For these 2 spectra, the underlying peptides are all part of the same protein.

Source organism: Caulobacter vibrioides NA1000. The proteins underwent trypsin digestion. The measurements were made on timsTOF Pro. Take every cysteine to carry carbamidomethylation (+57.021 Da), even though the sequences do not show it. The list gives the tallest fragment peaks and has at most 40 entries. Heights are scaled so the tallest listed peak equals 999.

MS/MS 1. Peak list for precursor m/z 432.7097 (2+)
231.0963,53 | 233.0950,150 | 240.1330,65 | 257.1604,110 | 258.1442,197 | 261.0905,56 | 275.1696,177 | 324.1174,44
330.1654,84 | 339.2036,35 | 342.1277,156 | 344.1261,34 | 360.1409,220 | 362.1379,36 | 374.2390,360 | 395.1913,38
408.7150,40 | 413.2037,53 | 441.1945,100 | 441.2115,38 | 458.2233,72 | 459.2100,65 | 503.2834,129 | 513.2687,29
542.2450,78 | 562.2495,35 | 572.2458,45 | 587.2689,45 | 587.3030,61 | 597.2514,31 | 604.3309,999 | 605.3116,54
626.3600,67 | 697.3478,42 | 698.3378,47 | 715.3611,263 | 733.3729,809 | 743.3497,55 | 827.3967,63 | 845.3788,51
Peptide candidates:
1) METEVQK (confident)
Fragment matches: 231.0963 -> internal ET, 233.0950 -> a2+, 257.1604 -> y2-H2O+, 258.1442 -> y2-NH3+, 261.0905 -> b2+, 275.1696 -> y2+, 330.1654 -> internal TEV, 342.1277 -> internal ETE-H2O, 344.1261 -> b3-H2O+, 360.1409 -> internal ETE, 362.1379 -> b3+, 374.2390 -> y3+, 458.2233 -> internal TEVQ, 459.2100 -> internal ETEV, 503.2834 -> y4+, 587.3030 -> y5-NH3+, 604.3309 -> y5+, 715.3611 -> y6-H2O+, 733.3729 -> y6+

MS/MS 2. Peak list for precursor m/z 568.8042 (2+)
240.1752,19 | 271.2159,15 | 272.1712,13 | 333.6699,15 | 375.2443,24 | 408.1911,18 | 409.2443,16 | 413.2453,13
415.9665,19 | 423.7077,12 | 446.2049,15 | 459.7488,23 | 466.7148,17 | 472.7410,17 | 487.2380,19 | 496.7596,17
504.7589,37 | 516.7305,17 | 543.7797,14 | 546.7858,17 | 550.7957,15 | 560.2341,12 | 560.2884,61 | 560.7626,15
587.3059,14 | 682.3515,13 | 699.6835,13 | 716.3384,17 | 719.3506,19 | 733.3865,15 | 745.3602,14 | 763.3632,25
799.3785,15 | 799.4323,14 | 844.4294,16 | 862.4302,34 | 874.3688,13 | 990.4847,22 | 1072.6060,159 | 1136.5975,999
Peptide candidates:
1) KKM(+15.99)ETEVQK (confident)
Fragment matches: 240.1752 -> b2-NH3+, 487.2380 -> b8-NH3++, 504.7589 -> y8++, 560.2884 -> precursor-NH3++, 587.3059 -> y5-NH3+, 716.3384 -> y6-NH3+, 733.3865 -> y6+, 745.3602 -> b6-H2O+, 763.3632 -> b6+, 844.4294 -> b7-H2O+, 862.4302 -> b7+, 990.4847 -> b8+, 1136.5975 -> precursor+

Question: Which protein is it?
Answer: Ribosome-recycling factor (frr, B8GWS0).

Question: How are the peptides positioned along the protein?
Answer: KKMETEVQK (157-165), METEVQK (159-165).

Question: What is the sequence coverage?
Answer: 5%, that is 9 of 188 residues.